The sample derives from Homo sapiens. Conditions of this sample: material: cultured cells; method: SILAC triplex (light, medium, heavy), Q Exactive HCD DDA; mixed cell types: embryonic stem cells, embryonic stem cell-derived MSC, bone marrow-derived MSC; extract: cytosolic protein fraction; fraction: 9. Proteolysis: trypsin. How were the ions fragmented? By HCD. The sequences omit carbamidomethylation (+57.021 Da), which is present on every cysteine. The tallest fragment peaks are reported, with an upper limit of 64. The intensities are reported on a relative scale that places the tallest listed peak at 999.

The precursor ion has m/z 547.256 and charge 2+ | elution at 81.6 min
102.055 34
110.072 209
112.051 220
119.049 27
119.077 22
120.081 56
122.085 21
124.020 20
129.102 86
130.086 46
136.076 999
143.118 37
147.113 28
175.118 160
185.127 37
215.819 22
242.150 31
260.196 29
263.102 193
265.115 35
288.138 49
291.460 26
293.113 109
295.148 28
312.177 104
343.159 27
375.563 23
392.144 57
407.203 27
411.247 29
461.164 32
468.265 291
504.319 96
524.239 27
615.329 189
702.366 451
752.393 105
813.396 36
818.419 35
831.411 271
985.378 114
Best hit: [Acetyl]-GYESFGVHR [99%]
Formula: C49H68N14O15; Cleavages seen: 7 of 8; Organism: Homo sapiens; Stretches of unproven order: G1-Y2
Matched peaks:
imm(E): 102.055
imm(H): 110.072
imm(F): 120.081
imm(Y): 136.076
y1: 175.118
b2: 263.102
YE-CO internal: 265.115
YE internal: 293.113
y2-NH3: 295.148
y2: 312.177
b3: 392.144
y7-H2O^2: 407.203
y3: 411.247
b4-H2O: 461.164
y4: 468.265
y5: 615.329
y6: 702.366
y7-H2O: 813.396
y7: 831.411